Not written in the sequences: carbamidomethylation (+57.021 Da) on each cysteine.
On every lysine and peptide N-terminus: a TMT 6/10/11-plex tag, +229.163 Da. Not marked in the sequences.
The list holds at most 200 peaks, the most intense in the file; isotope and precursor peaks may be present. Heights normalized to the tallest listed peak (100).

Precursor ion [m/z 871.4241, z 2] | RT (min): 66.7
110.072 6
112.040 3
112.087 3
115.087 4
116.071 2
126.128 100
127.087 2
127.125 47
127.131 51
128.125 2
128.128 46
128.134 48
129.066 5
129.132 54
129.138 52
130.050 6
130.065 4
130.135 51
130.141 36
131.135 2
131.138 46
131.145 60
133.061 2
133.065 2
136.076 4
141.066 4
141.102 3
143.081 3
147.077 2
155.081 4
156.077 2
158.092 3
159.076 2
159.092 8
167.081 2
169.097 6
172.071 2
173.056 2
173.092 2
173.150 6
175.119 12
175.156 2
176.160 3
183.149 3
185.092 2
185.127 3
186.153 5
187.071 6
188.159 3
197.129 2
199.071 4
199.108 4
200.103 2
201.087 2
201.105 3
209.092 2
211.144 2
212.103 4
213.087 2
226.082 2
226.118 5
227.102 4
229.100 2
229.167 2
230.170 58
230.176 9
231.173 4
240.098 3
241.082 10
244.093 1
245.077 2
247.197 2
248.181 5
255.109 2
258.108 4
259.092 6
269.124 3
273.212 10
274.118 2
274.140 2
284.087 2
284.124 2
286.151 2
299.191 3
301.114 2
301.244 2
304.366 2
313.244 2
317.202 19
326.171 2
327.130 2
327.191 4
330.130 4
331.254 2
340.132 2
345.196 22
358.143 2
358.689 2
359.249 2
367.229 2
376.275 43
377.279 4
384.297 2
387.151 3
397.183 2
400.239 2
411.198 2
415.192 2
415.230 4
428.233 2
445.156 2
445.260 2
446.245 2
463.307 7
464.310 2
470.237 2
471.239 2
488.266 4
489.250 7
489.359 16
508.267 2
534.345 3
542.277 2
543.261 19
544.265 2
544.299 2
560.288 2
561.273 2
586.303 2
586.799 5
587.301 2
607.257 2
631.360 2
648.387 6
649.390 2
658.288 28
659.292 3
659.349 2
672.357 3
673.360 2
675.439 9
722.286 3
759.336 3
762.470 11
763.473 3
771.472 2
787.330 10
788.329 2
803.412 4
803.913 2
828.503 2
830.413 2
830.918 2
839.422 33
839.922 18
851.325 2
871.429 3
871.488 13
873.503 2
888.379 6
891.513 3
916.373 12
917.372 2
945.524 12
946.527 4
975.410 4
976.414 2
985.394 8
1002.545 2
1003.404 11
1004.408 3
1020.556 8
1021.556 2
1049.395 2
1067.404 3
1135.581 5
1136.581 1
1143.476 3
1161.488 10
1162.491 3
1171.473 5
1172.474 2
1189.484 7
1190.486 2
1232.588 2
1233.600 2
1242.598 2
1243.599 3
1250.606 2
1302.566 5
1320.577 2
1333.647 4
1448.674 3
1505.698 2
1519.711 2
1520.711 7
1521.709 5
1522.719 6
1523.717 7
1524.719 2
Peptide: DM[Oxidation]DDEESWIK (99%)
Elemental formula: C69[13C]8H118N14[15N]2O27S
Monoisotopic mass: 1740.8282 Da
Precursor error: +3.1 ppm
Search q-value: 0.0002
Protein match: Spectrin alpha chain, non-erythrocytic 1 (SPTAN1, Q13813)
Measured neutral mass: 1740.834 Da
Stretches of unproven order: none
Ion assignments: 126.128 -> reporter ion, 127.125 -> reporter ion, 127.131 -> reporter ion, 128.125 -> reporter ion, 128.128 -> reporter ion, 128.134 -> reporter ion, 129.132 -> reporter ion, 129.138 -> reporter ion, 130.135 -> reporter ion, 130.141 -> reporter ion, 131.135 -> reporter ion, 131.138 -> reporter ion, 131.145 -> reporter ion, 159.092 -> imm W, 230.170 -> cleaved tag, 231.173 -> cleaved tag iso1, 317.202 -> a_1, 345.196 -> b_1, 359.249 -> y_1-NH3, 376.275 -> y_1, 377.279 -> y_1 iso1, 428.233 -> b_2-CH4SO, 489.359 -> y_2, 543.261 -> b_3-CH4SO, 544.265 -> b_3-CH4SO iso1, 607.257 -> b_3, 658.288 -> b_4-CH4SO, 659.292 -> b_4-CH4SO iso1, 675.439 -> y_3, 722.286 -> b_4, 762.470 -> y_4, 763.473 -> y_4 iso1, 787.330 -> b_5-CH4SO, 788.329 -> b_5-CH4SO iso1, 839.422 -> parent-CH4SO²⁺, 839.922 -> parent-CH4SO²⁺ iso1, 851.325 -> b_5, 873.503 -> y_5-H2O, 891.513 -> y_5, 916.373 -> b_6-CH4SO, 917.372 -> b_6-CH4SO iso1, 1002.545 -> y_6-H2O, 1003.404 -> b_7-CH4SO, 1004.408 -> b_7-CH4SO iso1, 1020.556 -> y_6, 1021.556 -> y_6 iso1, 1049.395 -> b_7-H2O, 1067.404 -> b_7, 1135.581 -> y_7, 1136.581 -> y_7 iso1, 1189.484 -> b_8-CH4SO, 1190.486 -> b_8-CH4SO iso1, 1232.588 -> y_8-H2O, 1233.600 -> y_8-H2O iso1, 1250.606 -> y_8, 1302.566 -> b_9-CH4SO, 1333.647 -> y_9-CH4SO

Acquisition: The material is from Homo sapiens. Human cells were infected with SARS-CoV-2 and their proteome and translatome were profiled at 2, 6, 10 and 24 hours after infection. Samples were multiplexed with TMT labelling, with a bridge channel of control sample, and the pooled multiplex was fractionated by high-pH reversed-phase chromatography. Sample conditions: run type: fraction series; material: cells; fraction: 1. The protease here was trypsin. Tandem mass spectra were obtained on Q Exactive HF by means of HCD fragmentation.